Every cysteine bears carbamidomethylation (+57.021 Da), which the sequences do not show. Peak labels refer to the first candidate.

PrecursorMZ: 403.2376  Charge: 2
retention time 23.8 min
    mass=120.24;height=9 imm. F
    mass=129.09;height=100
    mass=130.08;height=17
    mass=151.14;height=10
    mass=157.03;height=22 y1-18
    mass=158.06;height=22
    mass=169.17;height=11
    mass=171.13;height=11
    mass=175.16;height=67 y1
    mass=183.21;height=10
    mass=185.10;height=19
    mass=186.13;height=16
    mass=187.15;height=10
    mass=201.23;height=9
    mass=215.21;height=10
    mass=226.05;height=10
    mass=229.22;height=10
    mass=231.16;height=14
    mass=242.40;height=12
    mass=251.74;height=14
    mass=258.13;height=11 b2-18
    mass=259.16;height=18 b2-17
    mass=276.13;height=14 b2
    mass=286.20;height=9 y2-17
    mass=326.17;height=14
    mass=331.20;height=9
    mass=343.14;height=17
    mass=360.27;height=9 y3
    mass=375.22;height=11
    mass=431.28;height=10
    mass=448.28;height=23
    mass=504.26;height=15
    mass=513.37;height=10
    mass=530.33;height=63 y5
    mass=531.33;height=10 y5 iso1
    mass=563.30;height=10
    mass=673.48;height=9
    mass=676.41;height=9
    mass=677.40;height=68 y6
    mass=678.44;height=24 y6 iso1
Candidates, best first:
1) KFGLGQR, probability 99%
Modifications: none
Matched intensity: 42%
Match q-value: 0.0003
From protein: Penicillin-binding protein PbpB (pbpB, A0R022)
Location: 433-439
Order not shown by the fragments: G3-L4, G5-Q6

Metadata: The material is from Mycolicibacterium smegmatis. Digestion of the proteins employed trypsin. The mass spectrometer used for acquisition was Orbitrap Fusion. MS2 resolution: low (0.5 m/z tolerance).